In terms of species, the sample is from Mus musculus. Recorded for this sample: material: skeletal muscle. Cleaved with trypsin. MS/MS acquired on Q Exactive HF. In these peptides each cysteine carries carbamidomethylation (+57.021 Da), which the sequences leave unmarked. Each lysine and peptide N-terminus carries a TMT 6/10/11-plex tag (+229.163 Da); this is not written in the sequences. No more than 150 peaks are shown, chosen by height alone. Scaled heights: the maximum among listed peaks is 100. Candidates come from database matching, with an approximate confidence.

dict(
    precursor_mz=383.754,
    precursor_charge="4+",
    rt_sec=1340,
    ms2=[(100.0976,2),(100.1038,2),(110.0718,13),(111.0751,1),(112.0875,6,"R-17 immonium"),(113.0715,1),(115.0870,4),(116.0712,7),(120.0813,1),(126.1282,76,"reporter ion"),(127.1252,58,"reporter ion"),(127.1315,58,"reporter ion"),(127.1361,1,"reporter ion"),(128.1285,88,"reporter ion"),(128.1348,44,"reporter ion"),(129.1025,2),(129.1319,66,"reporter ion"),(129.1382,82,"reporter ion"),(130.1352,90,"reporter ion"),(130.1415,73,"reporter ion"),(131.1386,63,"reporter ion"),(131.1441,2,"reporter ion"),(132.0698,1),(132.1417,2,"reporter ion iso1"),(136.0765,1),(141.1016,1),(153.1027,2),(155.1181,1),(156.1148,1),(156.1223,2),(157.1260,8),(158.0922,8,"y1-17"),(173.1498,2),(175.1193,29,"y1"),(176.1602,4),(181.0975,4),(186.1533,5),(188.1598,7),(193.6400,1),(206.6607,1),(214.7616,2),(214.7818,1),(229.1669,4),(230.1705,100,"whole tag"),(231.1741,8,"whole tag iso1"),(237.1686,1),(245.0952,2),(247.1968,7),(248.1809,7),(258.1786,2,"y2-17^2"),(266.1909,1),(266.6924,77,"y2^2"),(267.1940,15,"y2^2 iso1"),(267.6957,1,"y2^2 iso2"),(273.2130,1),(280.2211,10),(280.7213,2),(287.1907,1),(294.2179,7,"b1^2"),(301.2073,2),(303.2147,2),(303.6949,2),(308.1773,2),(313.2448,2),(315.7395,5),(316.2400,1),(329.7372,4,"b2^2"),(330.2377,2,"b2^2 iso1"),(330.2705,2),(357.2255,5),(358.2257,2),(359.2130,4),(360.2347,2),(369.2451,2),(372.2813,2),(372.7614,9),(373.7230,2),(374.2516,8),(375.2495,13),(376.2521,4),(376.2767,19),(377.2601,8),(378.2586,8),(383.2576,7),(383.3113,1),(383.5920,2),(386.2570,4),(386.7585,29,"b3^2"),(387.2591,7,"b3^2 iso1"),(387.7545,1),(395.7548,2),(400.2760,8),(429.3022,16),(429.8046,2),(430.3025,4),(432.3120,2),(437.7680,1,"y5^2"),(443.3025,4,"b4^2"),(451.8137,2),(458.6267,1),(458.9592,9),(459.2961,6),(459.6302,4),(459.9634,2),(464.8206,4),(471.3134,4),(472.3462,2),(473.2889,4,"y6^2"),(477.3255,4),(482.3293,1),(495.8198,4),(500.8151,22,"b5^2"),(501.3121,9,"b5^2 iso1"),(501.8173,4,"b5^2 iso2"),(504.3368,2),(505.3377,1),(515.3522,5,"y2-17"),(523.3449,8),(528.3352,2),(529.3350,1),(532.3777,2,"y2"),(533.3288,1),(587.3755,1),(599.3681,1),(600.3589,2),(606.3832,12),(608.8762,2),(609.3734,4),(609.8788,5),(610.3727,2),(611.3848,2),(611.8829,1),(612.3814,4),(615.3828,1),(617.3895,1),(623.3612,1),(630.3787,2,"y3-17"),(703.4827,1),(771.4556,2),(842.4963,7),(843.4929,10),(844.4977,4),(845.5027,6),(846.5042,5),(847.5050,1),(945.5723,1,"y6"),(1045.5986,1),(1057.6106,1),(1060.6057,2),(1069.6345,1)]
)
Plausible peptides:
1. KANLDKR 0.99
Chemical formula: C59[13C]12H125N16[15N]3O17 | Calculated mass: 1530.9814 Da | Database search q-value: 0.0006 | Species: Mus musculus | Observed mass: 1530.987 Da | Order taken from the database: none